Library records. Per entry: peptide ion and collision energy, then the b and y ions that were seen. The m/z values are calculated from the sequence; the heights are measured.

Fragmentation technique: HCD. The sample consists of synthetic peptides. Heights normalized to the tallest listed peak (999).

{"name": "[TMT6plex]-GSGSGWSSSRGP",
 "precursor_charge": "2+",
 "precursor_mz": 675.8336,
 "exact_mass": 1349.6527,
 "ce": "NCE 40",
 "m_z": [116.071,173.092,287.192,329.193,374.224,416.225,431.245,503.257,518.277,575.299,589.791,590.289,618.302,761.378,776.369,833.390,848.410,920.422,935.442,977.444,1022.474,1064.476],
 "relInt": [380,999,310,110,210,130,240,170,270,979,749,519,180,569,130,130,450,130,310,210,210,210],
 "label": ["y(1)","y(2)","b(1)","y(3)","b(2)","y(4)","b(3)","y(5)","b(4)","b(5)","b(10)²⁺","y(6)","b(11)²⁺","b(6)","y(7)","y(8)","b(7)","y(9)","b(8)","y(10)","b(9)","y(11)"]}

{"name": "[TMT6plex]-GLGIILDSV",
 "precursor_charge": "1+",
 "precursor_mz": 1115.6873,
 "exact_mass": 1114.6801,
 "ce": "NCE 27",
 "m_z": [287.192,400.276,457.297,570.381,683.465,796.549,829.503,911.576,998.608],
 "relInt": [50,180,120,569,709,460,10,999,210],
 "label": ["b(1)","b(2)","b(3)","b(4)","b(5)","b(6)","y(8)","b(7)","b(8)"]}

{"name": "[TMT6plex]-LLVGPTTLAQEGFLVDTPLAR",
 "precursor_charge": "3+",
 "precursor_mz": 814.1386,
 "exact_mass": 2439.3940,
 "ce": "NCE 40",
 "m_z": [175.119,246.156,343.254,456.293,555.407,557.341,612.428,672.367,771.436,810.529,884.520,911.576,1024.660,1031.588,1088.610,1095.698,1217.652,1223.756,1345.711,1416.748],
 "relInt": [390,50,500,190,749,999,869,440,420,240,390,549,250,140,480,310,210,70,110,70],
 "label": ["y(1)","y(2)","b(1)","y(4)","b(3)","y(5)","b(4)","y(6)","y(7)","b(6)","y(8)","b(7)","b(8)","y(9)","y(10)","b(9)","y(11)","b(10)","y(12)","y(13)"]}

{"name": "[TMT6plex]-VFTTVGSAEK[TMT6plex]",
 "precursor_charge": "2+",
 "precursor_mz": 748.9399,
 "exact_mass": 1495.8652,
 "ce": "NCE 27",
 "m_z": [329.239,376.276,476.307,505.318,576.355,577.355,663.387,678.402,720.409,777.471,819.477,834.492,920.525,921.524,1021.573,1121.604,1168.641],
 "relInt": [999,460,400,160,130,350,150,250,759,300,190,100,150,300,130,50,160],
 "label": ["b(1)","y(1)","b(2)","y(2)","y(3)","b(3)","y(4)","b(4)","y(5)","b(5)","y(6)","b(6)","y(7)","b(7)","y(8)","b(9)","y(9)"]}

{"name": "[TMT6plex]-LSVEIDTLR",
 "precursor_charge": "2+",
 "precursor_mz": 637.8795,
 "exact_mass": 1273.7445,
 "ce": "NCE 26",
 "m_z": [175.119,343.254,389.251,430.286,504.278,529.355,617.362,658.397,746.404,771.481,845.473,886.508,932.505,987.556,1100.640],
 "relInt": [310,210,999,70,30,80,210,290,70,100,70,989,270,180,120],
 "label": ["y(1)","b(1)","y(3)","b(2)","y(4)","b(3)","y(5)","b(4)","y(6)","b(5)","y(7)","b(6)","y(8)","b(7)","b(8)"]}

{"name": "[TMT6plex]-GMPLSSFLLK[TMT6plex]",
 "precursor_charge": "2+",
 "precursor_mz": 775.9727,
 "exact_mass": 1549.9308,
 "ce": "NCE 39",
 "m_z": [287.192,376.276,418.232,489.360,602.444,628.369,715.401,749.512,802.433,836.544,923.576,949.501,1062.586,1133.713,1175.670],
 "relInt": [540,999,729,324,162,189,108,81,135,135,135,162,162,270,135],
 "label": ["b(1)","y(1)","b(2)","y(2)","y(3)","b(4)","b(5)","y(4)","b(6)","y(5)","y(6)","b(7)","b(8)","y(8)","b(9)"]}

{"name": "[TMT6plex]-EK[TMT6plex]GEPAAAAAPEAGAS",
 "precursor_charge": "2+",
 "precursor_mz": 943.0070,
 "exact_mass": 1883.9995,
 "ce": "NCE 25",
 "m_z": [305.146,531.241,602.278,606.853,642.372,673.315,677.890,716.471,726.417,744.352,790.938,815.389,826.456,854.967,890.486,902.535,983.479,1070.625,1141.662,1212.699,1283.736,1354.773],
 "relInt": [30,929,180,100,260,40,999,20,40,30,360,20,539,440,799,130,60,40,60,90,190,699],
 "label": ["y(4)","y(6)","y(7)","b(8)²⁺","b(9)²⁺","y(8)","b(10)²⁺","b(2)","b(11)²⁺","y(9)","b(12)²⁺","y(10)","b(13)²⁺","b(14)²⁺","b(15)²⁺","b(4)","y(12)","b(6)","b(7)","b(8)","b(9)","b(10)"]}

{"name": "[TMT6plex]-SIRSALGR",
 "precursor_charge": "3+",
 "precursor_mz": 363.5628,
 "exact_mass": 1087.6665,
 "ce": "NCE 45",
 "m_z": [173.116,175.119,232.140,293.697,317.202,330.201,337.213,345.224,372.732,386.743,416.262,430.286,503.294,673.419],
 "relInt": [20,849,410,280,999,30,120,330,40,30,280,240,519,40],
 "label": ["y(3)²⁺","y(1)","y(2)","b(3)²⁺","b(1)","y(6)²⁺","b(4)²⁺","y(3)","b(5)²⁺","y(7)²⁺","y(4)","b(2)","y(5)","b(4)"]}

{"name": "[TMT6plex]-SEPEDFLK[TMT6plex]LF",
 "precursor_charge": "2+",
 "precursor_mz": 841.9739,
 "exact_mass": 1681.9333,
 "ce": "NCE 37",
 "m_z": [166.086,279.170,317.202,446.245,543.298,636.428,672.340,702.892,749.512,759.434,787.367,896.581,934.436,1011.608,1047.520,1140.650,1237.703,1366.746],
 "relInt": [10,20,340,899,40,340,150,979,200,390,999,569,320,190,280,50,679,90],
 "label": ["y(1)","y(2)","b(1)","b(2)","b(3)","y(3)","b(4)","b(8)²⁺","y(4)","b(9)²⁺","b(5)","y(5)","b(6)","y(6)","b(7)","y(7)","y(8)","y(9)"]}

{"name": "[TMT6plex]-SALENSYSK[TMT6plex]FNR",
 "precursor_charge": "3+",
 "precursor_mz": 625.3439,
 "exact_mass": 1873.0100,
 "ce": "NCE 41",
 "m_z": [175.119,289.162,317.202,388.239,397.248,436.230,440.764,501.323,522.295,565.811,622.833,630.366,687.354,719.901,743.896,744.409,779.415,831.441,850.456,880.520,994.504,1043.583,1081.536,1130.616,1244.658,1373.701,1486.785],
 "relInt": [829,110,500,959,40,190,90,929,90,120,300,999,140,160,140,639,260,350,410,190,120,110,110,110,160,160,80],
 "label": ["y(1)","y(2)","b(1)","b(2)","y(4)²⁺","y(3)","y(5)²⁺","b(3)","y(6)²⁺","y(7)²⁺","y(8)²⁺","b(4)","y(9)²⁺","b(9)²⁺","y(10)²⁺","b(5)","y(11)²⁺","b(6)","b(11)²⁺","y(5)","b(7)","y(6)","b(8)","y(7)","y(8)","y(9)","y(10)"]}

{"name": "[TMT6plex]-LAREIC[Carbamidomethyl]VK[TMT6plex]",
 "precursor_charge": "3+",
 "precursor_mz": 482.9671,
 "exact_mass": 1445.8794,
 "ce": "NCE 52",
 "m_z": [285.700,343.254,350.221,376.276,406.763,414.291,475.344,486.779,570.393,635.375,699.435,748.459,812.519],
 "relInt": [340,999,180,839,40,589,270,20,40,180,30,30,10],
 "label": ["b(3)²⁺","b(1)","b(4)²⁺","y(1)","b(5)²⁺","b(2)","y(2)","b(6)²⁺","b(3)","y(3)","b(4)","y(4)","b(5)"]}

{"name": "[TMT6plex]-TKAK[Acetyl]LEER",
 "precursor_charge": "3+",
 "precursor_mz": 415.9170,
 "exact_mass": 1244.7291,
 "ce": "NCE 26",
 "m_z": [175.119,273.648,304.162,350.731,358.701,394.219,433.204,459.313,530.350,546.288,700.456,716.394,787.431],
 "relInt": [120,40,260,80,130,130,410,639,140,999,60,170,190],
 "label": ["y(1)","y(4)²⁺","y(2)","b(4)²⁺","y(5)²⁺","y(6)²⁺","y(3)","b(2)","b(3)","y(4)","b(4)","y(5)","y(6)"]}

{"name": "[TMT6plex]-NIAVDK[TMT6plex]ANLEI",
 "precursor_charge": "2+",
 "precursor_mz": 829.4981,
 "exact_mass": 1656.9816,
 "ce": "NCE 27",
 "m_z": [344.213,457.297,528.334,550.347,585.866,627.403,642.887,699.429,742.430,763.951,916.567,1031.593,1130.662,1201.699,1314.783],
 "relInt": [110,190,90,90,100,140,240,500,330,999,300,90,60,120,40],
 "label": ["b(1)","b(2)","b(3)","b(6)²⁺","b(7)²⁺","b(4)","b(8)²⁺","b(9)²⁺","b(5)","b(10)²⁺","y(6)","y(7)","y(8)","y(9)","y(10)"]}